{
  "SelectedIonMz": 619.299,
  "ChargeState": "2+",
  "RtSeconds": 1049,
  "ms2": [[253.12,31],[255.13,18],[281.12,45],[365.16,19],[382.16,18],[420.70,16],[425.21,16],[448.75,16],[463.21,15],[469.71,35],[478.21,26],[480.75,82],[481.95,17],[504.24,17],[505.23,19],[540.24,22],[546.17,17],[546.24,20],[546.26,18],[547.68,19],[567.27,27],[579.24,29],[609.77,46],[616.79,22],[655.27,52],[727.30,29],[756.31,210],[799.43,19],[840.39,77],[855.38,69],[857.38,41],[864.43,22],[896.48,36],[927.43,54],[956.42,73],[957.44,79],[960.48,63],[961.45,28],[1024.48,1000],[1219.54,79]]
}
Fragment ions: y7 840.39, y7++ 420.70, y8 927.43, y9 1024.48, y9-CH4SO 960.48, internal PSLTM[+15.9949] 546.26
Likeliest peptide: NVPSLTM[+15.9949]QGM[+15.9949]K - 90%
PTMs: oxidation on M7 and oxidation on M10
Molecular formula: C50H88N14O18S2
Share of listed intensity explained: 48%
Cleavages seen: 3 of 10
Source protein: Imidazolonepropionase related amidohydrolase (CCNA_02050, A0A0H3C824)
Neutral mass: 1236.583 Da
Stretches of unproven order: N1-V2, L5-K11

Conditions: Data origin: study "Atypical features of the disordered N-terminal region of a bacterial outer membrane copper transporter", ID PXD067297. Taxon: Caulobacter vibrioides NA1000. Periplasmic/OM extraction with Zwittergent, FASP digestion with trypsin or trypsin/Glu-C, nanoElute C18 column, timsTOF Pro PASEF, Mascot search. The proteins were cleaved with trypsin. Instrument of acquisition: timsTOF Pro.